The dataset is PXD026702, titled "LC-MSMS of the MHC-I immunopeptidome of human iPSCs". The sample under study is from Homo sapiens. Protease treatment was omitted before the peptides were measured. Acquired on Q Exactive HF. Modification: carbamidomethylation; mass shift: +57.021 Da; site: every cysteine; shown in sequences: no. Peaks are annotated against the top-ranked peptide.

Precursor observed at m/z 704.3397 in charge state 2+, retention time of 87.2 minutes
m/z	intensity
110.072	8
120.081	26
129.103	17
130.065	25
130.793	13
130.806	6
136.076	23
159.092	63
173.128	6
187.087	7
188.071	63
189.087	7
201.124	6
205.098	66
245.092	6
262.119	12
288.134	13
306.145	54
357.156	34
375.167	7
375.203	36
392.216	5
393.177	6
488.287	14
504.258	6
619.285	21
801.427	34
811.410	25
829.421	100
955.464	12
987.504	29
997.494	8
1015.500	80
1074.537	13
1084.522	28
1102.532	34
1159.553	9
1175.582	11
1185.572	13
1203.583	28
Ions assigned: 205.098 [y1 +W], 306.145 [y2 +T], 393.177 [y3 +S], 504.258 [b4], 619.285 [b5 +D], 829.421 [b7 +PI], 1015.500 [b8 +W], 1102.532 [b9 +S], 1203.583 [b10 +T], 187.087 [y1-H2O], 288.134 [y2-H2O], 375.167 [y3-H2O], 811.410 [b7-H2O], 997.494 [b8-H2O], 1084.522 [b9-H2O], 1185.572 [b10-H2O], 801.427 [a7], 987.504 [a8], 1074.537 [a9], 1175.582 [a10], 189.087 [int ST], 120.081 [imm. F], 159.092 [imm. W]
Sequences that fit: {"EAFRDPIWSTW": "high"}
Modified residues: none
Chemical formula: C67H90N16O18
Calculated mass: 1406.6619 Da
Error: +2.1 ppm
Explained intensity: 70%
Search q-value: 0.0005
Precursor neutral mass: 1406.665 Da
Order not fixed by the main ion series: E1-R4, P6-I7